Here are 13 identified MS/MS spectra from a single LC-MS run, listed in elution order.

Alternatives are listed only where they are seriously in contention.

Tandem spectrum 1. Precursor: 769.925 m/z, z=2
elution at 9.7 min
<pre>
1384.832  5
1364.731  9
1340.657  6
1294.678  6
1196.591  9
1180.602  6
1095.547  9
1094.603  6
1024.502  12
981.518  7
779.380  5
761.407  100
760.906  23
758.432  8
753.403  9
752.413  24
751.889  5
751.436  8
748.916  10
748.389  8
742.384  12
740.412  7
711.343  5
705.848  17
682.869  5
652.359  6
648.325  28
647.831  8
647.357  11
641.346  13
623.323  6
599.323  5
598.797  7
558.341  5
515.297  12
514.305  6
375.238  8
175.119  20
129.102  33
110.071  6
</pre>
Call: VKNGPRAEEIAQAR
Estimated probability: 90%
Lower-ranked matches: none
Explained peaks: y1 = 175.119; y5 = 558.341; y11^2 = 599.323; b12^2 = 647.357; y12-NH3^2 = 647.831; b13^2 = 682.869; precursor-H2O^2 = 760.906; precursor-NH3^2 = 761.407; b9 = 981.518; b10 = 1094.603; y11-NH3 = 1180.602; y12-NH3 = 1294.678; b13 = 1364.731

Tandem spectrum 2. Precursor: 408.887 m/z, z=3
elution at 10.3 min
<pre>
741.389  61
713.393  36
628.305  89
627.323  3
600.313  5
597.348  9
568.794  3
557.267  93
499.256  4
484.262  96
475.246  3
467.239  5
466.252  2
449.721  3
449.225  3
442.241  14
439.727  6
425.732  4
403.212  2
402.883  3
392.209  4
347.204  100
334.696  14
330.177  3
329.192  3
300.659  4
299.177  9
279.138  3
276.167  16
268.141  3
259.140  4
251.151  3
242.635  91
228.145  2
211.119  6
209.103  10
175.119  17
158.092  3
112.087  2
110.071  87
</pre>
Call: ARVDDALHATR
Estimated probability: 99%
Lower-ranked matches: none
Explained peaks: immonium H = 110.071; immonium R-NH3 = 112.087; y1-NH3 = 158.092; y1 = 175.119; int. HA = 209.103; b2-NH3 = 211.119; b2 = 228.145; y4^2 = 242.635; int. LH = 251.151; y2-NH3 = 259.140; y2 = 276.167; b5^2 = 279.138; y5^2 = 299.177; y3-H2O = 329.192; y3-NH3 = 330.177; y6^2 = 334.696; y3 = 347.204; y7^2 = 392.209; precursor-H2O^3 = 402.883; precursor-NH3^3 = 403.212; b8^2 = 439.727; b4 = 442.241; y8^2 = 449.721; y4-H2O = 466.252; y4-NH3 = 467.239; b9^2 = 475.246; y4 = 484.262; y9^2 = 499.256; b5 = 557.267; y10-NH3^2 = 568.794; y5 = 597.348; a6 = 600.313; b6 = 628.305; a7 = 713.393; b7 = 741.389

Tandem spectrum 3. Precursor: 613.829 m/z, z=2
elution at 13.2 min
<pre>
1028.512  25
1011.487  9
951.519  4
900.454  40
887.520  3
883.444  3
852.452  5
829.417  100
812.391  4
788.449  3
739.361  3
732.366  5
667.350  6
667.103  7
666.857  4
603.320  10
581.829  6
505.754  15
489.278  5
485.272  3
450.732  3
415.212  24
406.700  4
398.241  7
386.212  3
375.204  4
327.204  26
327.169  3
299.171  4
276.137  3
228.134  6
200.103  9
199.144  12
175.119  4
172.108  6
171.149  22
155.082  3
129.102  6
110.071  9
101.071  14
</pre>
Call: VVQAPENGGLSR
Estimated probability: 99%
Lower-ranked matches: none
Explained peaks: immonium Q = 101.071; a2 = 171.149; int. QA-CO = 172.108; y1 = 175.119; b2 = 199.144; int. QA = 200.103; int. VQ = 228.134; int. VQA = 299.171; b3 = 327.204; b4 = 398.241; y8-NH3^2 = 406.700; y8^2 = 415.212; y9^2 = 450.732; y5 = 489.278; y10-H2O^2 = 505.754; y6 = 603.320; y7 = 732.366; y8-NH3 = 812.391; y8 = 829.417; y9 = 900.454; y10-NH3 = 1011.487; y10 = 1028.512

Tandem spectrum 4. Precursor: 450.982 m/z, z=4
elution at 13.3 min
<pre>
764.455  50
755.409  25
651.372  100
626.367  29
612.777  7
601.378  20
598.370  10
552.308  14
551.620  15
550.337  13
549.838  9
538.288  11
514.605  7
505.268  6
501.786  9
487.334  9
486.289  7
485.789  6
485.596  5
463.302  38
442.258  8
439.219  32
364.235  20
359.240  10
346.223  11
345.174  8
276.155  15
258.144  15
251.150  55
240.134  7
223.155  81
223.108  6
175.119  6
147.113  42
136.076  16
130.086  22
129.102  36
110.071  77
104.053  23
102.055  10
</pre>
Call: MQSHDVTSSNINKIAR
Estimated probability: 99%
Lower-ranked matches: none
Explained peaks: immonium M = 104.053; immonium H = 110.071; y1 = 175.119; y3 = 359.240; y13^3 = 485.596; y4 = 487.334; y9^2 = 501.786; y14^3 = 514.605; y10^2 = 552.308; y5 = 601.378
Likely also present: HILVYEK, charge 2, m/z 451.26; its peaks: y1 = 147.113; b2 = 251.150; y2 = 276.155; b3 = 364.235; y3 = 439.219; b4 = 463.302; y4 = 538.288; b5 = 626.367; y5 = 651.372; b6 = 755.409; y6 = 764.455

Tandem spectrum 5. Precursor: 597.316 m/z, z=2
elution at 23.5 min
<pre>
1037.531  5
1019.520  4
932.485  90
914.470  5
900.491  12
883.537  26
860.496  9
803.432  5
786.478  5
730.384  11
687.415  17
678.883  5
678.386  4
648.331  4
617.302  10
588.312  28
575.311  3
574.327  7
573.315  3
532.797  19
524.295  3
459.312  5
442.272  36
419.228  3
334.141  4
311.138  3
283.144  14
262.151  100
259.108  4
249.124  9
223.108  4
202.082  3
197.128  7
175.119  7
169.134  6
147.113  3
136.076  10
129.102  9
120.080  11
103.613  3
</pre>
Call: EFGLLTRDSR
Estimated probability: 90%
Lower-ranked matches: none
Explained peaks: immonium F = 120.080; y1 = 175.119; a2 = 249.124; b2-H2O = 259.108; y2 = 262.151; b3 = 334.141; y9^2 = 532.797; precursor-H2O^2 = 588.312; y5-NH3 = 617.302; y6-NH3 = 730.384; y7 = 860.496; y8-NH3 = 900.491; b8-H2O = 914.470; b8 = 932.485; b9 = 1019.520

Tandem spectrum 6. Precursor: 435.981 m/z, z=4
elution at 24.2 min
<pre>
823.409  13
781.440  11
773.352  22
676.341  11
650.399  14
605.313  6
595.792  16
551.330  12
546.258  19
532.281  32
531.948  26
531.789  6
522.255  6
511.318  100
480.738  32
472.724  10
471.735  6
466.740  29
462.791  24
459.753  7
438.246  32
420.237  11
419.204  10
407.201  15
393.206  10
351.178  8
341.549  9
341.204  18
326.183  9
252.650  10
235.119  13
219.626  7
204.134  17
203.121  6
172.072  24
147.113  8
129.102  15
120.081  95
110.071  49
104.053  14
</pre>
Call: FDRIFGSHMVLPHGK
Estimated probability: 99%
Lower-ranked matches: none
Explained peaks: immonium M = 104.053; immonium H = 110.071; immonium F = 120.081; y1-H2O = 129.102; y1 = 147.113; y2 = 204.134; y4^2 = 219.626; int. PH = 235.119; b3 = 419.204; y4-H2O = 420.237; y4 = 438.246; y8^2 = 459.753; b8-H2O^2 = 471.735; b8^2 = 480.738; y14^3 = 531.948; y14^3 isotope = 532.281; b9^2 = 546.258; y5 = 551.330; b10^2 = 595.792; y11^2 = 605.313; y6 = 650.399; y7 = 781.440; b7 = 823.409

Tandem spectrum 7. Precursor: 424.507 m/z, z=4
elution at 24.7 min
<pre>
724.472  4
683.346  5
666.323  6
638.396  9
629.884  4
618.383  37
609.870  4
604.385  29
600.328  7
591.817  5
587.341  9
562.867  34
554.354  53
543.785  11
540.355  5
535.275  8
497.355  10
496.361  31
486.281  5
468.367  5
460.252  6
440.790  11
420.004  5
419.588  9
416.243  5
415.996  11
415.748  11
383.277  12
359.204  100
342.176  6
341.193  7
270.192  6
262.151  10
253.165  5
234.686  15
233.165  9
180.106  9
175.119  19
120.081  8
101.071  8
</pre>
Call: LRLLIDRINQTPSR
Estimated probability: 99%
Lower-ranked matches: none
Explained peaks: immonium Q = 101.071; y1 = 175.119; y3^2 = 180.106; b2-NH3 = 253.165; y2 = 262.151; b2 = 270.192; y3-H2O = 341.193; y3-NH3 = 342.176; y3 = 359.204; b3 = 383.277; precursor-H2O^4 = 420.004; b7^2 = 440.790; y4 = 460.252; a4 = 468.367; b4 = 496.361; y9-NH3^2 = 535.275; y9^2 = 543.785; b9^2 = 554.354; y10-NH3^2 = 591.817; y10^2 = 600.328; b10-NH3^2 = 609.870; b10^2 = 618.383; b6 = 724.472

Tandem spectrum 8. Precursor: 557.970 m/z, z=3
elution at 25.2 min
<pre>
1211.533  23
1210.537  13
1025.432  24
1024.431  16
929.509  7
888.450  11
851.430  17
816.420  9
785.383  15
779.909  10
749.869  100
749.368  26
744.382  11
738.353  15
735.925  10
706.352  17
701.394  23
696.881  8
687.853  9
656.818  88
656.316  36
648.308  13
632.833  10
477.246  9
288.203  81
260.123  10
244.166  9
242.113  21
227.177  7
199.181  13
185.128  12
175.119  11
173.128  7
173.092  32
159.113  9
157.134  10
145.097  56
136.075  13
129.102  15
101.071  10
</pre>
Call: IAIDDSKIDPSLGATR
Estimated probability: 90%
Lower-ranked matches: none
Explained peaks: a2 = 157.134; y1 = 175.119; b2 = 185.128; b9-H2O^2 = 477.246; y13^2 = 687.853; y7 = 701.394; y14^2 = 744.382; y15^2 = 779.909; y8 = 816.420; y9 = 929.509

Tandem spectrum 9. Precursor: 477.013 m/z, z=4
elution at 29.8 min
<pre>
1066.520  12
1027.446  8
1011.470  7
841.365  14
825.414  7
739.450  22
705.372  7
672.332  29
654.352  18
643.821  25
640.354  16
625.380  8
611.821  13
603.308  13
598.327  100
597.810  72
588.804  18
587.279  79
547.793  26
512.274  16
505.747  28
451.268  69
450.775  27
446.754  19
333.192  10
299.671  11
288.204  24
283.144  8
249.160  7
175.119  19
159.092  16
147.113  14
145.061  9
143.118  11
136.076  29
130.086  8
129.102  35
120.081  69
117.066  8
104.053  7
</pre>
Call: KPLDVERDPSGIFYIR
Estimated probability: 90%
Lower-ranked matches: none
Explained peaks: int. SG-CO = 117.066; immonium F = 120.081; immonium Y = 136.076; int. SG = 145.061; y1 = 175.119; y2 = 288.204; y4^2 = 299.671; y3 = 451.268; b11-H2O^2 = 588.804; b11^2 = 597.810; b12^2 = 654.352

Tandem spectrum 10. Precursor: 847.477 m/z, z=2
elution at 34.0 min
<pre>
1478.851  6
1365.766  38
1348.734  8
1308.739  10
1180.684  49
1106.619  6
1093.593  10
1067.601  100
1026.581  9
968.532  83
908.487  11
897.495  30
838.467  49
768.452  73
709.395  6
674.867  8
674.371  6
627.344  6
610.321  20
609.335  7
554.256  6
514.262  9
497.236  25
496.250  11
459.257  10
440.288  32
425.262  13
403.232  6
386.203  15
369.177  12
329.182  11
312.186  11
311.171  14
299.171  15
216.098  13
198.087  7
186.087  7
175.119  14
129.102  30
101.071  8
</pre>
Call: QSIGQIVAEPFVIHR
Estimated probability: 99%
Lower-ranked matches: none
Explained peaks: a1 = 101.071; y1 = 175.119; int. GQ = 186.087; b2-H2O = 198.087; b2 = 216.098; int. IGQ = 299.171; b3-H2O = 311.171; b3 = 329.182; b4-NH3 = 369.177; b4 = 386.203; y3 = 425.262; b5-H2O = 496.250; b5-NH3 = 497.236; b5 = 514.262; b6-H2O = 609.335; b6-NH3 = 610.321; b6 = 627.344; y12-NH3^2 = 674.867; b7-NH3 = 709.395; y6 = 768.452; precursor-H2O^2 = 838.467; y7 = 897.495; b9-H2O = 908.487; y8 = 968.532; y9 = 1067.601; y10 = 1180.684; y11 = 1308.739; y12-NH3 = 1348.734; y12 = 1365.766; y13 = 1478.851

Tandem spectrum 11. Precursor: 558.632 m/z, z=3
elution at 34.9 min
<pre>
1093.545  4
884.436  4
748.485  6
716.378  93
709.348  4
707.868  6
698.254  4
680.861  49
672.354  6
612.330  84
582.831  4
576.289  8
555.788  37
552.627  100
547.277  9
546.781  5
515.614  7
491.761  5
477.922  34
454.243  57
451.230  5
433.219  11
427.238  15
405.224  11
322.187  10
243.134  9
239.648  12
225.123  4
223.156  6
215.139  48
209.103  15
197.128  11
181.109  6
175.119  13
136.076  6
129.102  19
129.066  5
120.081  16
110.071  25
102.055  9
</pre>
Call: EIAHIQEFIDRFR
Estimated probability: 99%
Lower-ranked matches: none
Explained peaks: a1 = 102.055; immonium H = 110.071; immonium F = 120.081; y1 = 175.119; int. AH-CO = 181.109; int. AH = 209.103; a2 = 215.139; b2-H2O = 225.123; y3^2 = 239.648; b2 = 243.134; y2 = 322.187; y6^2 = 427.238; b4-H2O = 433.219; b4 = 451.230; y10^3 = 454.243; y11^3 = 477.922; y7^2 = 491.761; y12^3 = 515.614; y8-H2O^2 = 546.781; y8-NH3^2 = 547.277; precursor-H2O^3 = 552.627; y8^2 = 555.788; y4-NH3 = 576.289; y9^2 = 612.330; y10^2 = 680.861; y11-NH3^2 = 707.868; y11^2 = 716.378; y8-NH3 = 1093.545

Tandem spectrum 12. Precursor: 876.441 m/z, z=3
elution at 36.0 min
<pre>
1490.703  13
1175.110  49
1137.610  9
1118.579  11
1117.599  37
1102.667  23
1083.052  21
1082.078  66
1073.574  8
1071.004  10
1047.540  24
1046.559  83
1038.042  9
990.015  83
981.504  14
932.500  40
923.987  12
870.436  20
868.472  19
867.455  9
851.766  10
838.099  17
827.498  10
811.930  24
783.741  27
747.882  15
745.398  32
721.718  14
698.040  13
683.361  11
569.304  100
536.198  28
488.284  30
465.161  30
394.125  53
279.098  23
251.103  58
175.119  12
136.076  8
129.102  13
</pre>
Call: DYDAALDQLKELDSRYKDEIAR
Estimated probability: 99%
Lower-ranked matches: none
Explained peaks: immonium Y = 136.076; y1 = 175.119; a2 = 251.103; b2 = 279.098; b3 = 394.125; b4 = 465.161; y4 = 488.284; b5 = 536.198; y9^2 = 569.304; y11^2 = 683.361; y19^3 = 745.398; y12^2 = 747.882; y20^3 = 783.741; y13^2 = 811.930; y21^3 = 838.099; y14^2 = 868.472; precursor-H2O^3 = 870.436; y15-NH3^2 = 923.987; y15^2 = 932.500; y16-NH3^2 = 981.504; y16^2 = 990.015; y17-NH3^2 = 1038.042; y17^2 = 1046.559; y18^2 = 1082.078; y19^2 = 1117.599; y9 = 1137.610; y20^2 = 1175.110; b13 = 1490.703

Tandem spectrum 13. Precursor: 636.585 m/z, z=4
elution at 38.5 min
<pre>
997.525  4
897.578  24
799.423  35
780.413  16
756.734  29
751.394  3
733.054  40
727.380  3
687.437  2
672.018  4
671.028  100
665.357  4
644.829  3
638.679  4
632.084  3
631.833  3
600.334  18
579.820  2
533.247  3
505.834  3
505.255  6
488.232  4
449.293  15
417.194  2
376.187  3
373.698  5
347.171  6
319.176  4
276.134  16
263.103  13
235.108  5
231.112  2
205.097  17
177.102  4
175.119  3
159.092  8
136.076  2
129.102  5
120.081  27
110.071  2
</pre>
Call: FGAAWPDAARVLGLTAAEAREQSR
Estimated probability: 90%
Lower-ranked matches: none
Explained peaks: immonium F = 120.081; immonium W = 159.092; y1 = 175.119; a2 = 177.102; b2 = 205.097; b3 = 276.134; a4 = 319.176; b4 = 347.171; y6^2 = 373.698; a5 = 505.255; b5 = 533.247; y17^3 = 600.334; precursor-H2O^4 = 632.084; y18^3 = 638.679; y12^2 = 644.829; y19^3 = 671.028; y20^3 = 733.054; y21^3 = 756.734; y22^3 = 780.413; b16^2 = 799.423; y19-NH3^2 = 997.525

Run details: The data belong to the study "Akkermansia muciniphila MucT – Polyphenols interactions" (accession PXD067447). The sample comes from Akkermansia muciniphila ATCC BAA-835. The sample: strain: MucT (ATCC BAA-835); material: cells; medium: basal medium; treatment: vehicle control; time: 21 h. Cleaved with trypsin. Spectra were recorded on Orbitrap Exploris 480 using HCD fragmentation.